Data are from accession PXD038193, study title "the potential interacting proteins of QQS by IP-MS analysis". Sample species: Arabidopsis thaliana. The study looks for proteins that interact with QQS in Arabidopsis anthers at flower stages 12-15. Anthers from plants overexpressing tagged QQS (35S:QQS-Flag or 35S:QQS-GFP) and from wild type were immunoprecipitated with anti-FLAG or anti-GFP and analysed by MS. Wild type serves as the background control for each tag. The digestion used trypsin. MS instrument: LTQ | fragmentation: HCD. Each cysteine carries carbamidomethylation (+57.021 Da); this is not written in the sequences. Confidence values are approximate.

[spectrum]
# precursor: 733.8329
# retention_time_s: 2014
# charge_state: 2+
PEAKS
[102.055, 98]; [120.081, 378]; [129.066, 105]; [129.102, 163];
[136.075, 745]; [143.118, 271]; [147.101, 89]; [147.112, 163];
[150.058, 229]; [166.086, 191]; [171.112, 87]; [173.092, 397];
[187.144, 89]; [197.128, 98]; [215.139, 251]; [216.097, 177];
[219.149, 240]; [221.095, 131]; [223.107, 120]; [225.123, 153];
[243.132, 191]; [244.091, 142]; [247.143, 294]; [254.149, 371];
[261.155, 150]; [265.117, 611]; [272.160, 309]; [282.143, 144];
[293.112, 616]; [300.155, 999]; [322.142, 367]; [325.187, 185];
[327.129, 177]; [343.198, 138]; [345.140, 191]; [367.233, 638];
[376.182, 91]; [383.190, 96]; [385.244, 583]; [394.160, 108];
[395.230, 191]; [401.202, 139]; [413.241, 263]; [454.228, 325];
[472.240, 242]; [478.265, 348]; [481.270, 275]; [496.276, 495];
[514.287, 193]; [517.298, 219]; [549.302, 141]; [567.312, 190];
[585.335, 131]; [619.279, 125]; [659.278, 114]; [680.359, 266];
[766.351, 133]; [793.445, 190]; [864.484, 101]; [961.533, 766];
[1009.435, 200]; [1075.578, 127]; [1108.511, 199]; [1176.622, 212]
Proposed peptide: AGDTINEFGWDNK (0.90)
Theoretical neutral mass: 1465.6474 Da
Error: +2.6 ppm
Bond coverage: 9 of 12
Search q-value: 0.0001
Organism: Arabidopsis thaliana
Measured neutral mass: 1465.651 Da
Stretches of unproven order: A1-G2, N6-E7, G9-W10
Matched peaks: 147.112 is y(1); 261.155 is y(2); 376.182 is y(3); 619.279 is y(5); 766.351 is y(6); 1009.435 is y(8); 129.066 is b(2); 244.091 is b(3); 345.140 is b(4); 129.102 is y(1)-H2O; 327.129 is b(4)-H2O; 216.097 is a(3); 102.055 is Imm-E; 120.081 is Imm-F